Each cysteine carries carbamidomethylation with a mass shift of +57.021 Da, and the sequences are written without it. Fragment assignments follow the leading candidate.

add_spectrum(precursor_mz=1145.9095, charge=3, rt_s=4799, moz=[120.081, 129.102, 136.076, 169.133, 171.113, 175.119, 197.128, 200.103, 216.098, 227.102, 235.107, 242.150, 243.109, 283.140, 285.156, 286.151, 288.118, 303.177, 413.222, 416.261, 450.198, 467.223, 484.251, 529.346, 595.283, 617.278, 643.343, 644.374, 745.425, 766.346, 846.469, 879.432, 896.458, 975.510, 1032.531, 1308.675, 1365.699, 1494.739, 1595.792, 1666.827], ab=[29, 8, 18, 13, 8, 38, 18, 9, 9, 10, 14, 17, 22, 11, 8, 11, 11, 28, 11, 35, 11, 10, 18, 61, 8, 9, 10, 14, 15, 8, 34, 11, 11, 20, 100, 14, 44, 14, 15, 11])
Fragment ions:
175.119: y1+ +R
303.177: y2+ +Q
416.261: y3+ +I
529.346: y4+ +I
644.374: y5+ +D
745.425: y6+ +T
846.469: y7+ +T
975.510: y8+ +E
1032.531: y9+ +G
1308.675: y11+ +YL
1365.699: y12+ +G
1494.739: y13+ +E
1595.792: y14+ +T
1666.827: y15+ +A
171.113: b2+ +GL
285.156: b3+ +N
484.251: b5+ +QA
896.458: b9+
286.151: y2-NH3+
467.223: b5-NH3+
766.346: b8-NH3+
879.432: b9-NH3+
200.103: int. QA
235.107: int. SF
242.150: int. IQ
243.109: int. NQ
288.118: int. TEG
120.081: F immonium
136.076: Y immonium
Peptide: GLNQAGQNIQNGVSFIQATEGYLGETTDIIQR (prob. 99%)
PTMs: none
Chemical formula: C147H235N43O52
Calculated mass: 3434.7066 Da
Precursor error: +0.0 ppm
Share of listed intensity explained: 85%
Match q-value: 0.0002
Observed mass: 3434.707 Da
Stretches of unproven order: G1-L2, Q4-A5, G6-I9, Q10-Q17, Y22-L23

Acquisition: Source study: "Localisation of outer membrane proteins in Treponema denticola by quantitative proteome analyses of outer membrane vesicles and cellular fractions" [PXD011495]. Organism(s): Treponema denticola ATCC 35405. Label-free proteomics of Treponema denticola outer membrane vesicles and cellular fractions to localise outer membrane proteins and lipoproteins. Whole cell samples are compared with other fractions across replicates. Cleaved with trypsin. Instrument = Q Exactive.